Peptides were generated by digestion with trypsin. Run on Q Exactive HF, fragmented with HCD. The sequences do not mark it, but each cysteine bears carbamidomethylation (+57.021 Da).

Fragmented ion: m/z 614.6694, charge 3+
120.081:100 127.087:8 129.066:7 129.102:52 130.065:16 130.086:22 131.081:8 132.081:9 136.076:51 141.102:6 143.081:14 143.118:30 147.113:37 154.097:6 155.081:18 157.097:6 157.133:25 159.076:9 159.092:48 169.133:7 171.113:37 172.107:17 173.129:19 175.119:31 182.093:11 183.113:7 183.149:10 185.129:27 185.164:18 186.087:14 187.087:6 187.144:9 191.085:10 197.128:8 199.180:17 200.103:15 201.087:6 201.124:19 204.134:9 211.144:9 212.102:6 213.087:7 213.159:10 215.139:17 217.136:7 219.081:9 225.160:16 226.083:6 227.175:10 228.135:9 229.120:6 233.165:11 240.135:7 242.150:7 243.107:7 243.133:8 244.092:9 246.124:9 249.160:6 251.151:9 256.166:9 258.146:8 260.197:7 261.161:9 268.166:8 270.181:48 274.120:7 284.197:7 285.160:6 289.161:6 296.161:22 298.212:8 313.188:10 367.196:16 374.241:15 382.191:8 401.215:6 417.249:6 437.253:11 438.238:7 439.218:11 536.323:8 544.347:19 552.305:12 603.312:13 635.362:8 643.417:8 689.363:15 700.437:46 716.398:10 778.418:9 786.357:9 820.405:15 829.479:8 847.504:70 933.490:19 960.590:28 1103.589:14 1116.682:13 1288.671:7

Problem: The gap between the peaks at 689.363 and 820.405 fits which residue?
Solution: The interval measures 131.042 and matches methionine (M), residue mass 131.040.

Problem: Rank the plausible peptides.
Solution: QALAAVGQGILMHLYEK - 99%

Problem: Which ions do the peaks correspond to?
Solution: 129.10 y1-H2O; 130.07 y2-NH3^2; 130.09 y1-NH3; 136.08 imm. Y; 147.11 y1; 172.11 a2; 182.09 b2-H2O; 200.10 b2; 228.14 internal AVG; 242.15 internal AAV; 243.11 internal GQG; 256.17 internal ALA; 258.15 y2-H2O; 284.20 internal GIL; 296.16 b3-NH3; 313.19 b3; 367.20 b4-NH3; 382.19 internal LMH; 437.25 b5-H2O; 438.24 b5-NH3; 439.22 y3; 536.32 b6-H2O; 552.31 y4; 689.36 y5; 778.42 b9-H2O; 820.41 y6; 933.49 y7; 1103.59 y9; 1288.67 y11

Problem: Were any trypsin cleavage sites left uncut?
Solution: No.

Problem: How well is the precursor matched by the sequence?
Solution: The calculated value is m/z 614.6696, and the resulting error is -0.3 ppm.

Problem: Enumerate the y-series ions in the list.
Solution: y1, y3, y4, y5, y6, y7, y9 and y11.